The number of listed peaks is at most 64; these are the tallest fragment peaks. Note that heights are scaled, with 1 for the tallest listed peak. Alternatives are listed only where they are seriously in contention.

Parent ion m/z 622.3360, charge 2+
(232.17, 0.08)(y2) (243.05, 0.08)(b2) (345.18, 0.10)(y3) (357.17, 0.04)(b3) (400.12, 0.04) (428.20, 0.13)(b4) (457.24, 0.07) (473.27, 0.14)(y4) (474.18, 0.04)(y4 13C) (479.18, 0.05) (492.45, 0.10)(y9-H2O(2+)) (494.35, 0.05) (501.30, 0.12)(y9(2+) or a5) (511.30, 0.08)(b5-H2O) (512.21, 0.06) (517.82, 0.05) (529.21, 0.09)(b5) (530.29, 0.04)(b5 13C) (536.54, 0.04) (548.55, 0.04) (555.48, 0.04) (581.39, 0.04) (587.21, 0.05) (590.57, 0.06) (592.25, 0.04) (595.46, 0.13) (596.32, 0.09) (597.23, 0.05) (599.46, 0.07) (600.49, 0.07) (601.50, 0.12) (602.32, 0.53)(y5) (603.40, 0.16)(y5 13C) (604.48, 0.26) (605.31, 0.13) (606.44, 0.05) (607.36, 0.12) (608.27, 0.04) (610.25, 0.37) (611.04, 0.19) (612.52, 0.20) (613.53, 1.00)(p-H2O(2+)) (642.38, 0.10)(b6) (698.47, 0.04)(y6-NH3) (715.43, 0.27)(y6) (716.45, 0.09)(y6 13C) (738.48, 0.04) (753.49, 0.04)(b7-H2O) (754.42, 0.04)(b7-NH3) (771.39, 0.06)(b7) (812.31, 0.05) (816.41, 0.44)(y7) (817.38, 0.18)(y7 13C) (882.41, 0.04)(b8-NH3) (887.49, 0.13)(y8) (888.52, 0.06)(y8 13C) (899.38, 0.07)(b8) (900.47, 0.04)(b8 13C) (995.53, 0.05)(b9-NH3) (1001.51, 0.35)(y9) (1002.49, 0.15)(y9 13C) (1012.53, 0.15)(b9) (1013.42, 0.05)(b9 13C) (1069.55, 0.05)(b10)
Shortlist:
1. LENATLEQLGR - 99%
PTMs: none; Precursor error: +0.5 ppm; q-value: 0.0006; Organism: Ceratopteris richardii

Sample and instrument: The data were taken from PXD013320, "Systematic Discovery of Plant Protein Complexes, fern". The specimen is from Ceratopteris richardii. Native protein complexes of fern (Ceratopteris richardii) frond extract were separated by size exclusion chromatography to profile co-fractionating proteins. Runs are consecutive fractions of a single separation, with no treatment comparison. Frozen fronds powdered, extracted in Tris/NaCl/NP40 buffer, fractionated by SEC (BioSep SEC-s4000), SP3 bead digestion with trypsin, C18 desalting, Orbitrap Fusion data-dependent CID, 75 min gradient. Recorded for this sample: run type: fraction series; material: frond extract; extract: native extract, size exclusion chromatography. Cleavage enzyme: trypsin. Instrument | Orbitrap Fusion. MS2 resolution: low (0.5 m/z tolerance).